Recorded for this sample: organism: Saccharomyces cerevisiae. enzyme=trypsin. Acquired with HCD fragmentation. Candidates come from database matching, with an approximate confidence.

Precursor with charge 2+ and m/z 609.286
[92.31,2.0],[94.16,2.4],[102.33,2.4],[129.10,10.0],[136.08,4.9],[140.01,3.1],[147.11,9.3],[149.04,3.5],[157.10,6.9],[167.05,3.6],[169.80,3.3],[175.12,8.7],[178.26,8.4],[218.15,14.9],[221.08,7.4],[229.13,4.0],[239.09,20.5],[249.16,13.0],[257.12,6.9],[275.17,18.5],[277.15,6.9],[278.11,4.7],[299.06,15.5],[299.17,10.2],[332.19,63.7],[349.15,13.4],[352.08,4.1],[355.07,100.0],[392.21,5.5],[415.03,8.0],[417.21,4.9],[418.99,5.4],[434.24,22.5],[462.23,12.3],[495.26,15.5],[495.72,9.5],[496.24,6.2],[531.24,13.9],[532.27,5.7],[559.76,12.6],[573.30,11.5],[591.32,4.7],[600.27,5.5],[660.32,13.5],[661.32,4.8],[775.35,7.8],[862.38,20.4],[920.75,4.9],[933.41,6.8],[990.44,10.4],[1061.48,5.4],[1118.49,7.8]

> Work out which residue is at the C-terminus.
Arginine [R].

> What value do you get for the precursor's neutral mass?
1216.557 Da = 2 × (m/z − 1.00728).

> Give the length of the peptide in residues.
Length: 12 residues.

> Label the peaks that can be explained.
175.12  y1 +R
532.27  y4 +GYH
660.32  y5 +Q
775.35  y6 +D
862.38  y7 +S
933.41  y8 +A
990.44  y9 +G
495.72  y9++
1061.48  y10 +A
531.24  y10++
1118.49  y11 +G
559.76  y11++
157.10  b2 +VG
129.10  a2
600.27  precursor-H2O++
257.12  internal-GAGA
349.15  internal-QGY
136.08  imm Y

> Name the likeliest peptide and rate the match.
VGAGASDQGYHR, very strong

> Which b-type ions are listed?
b2.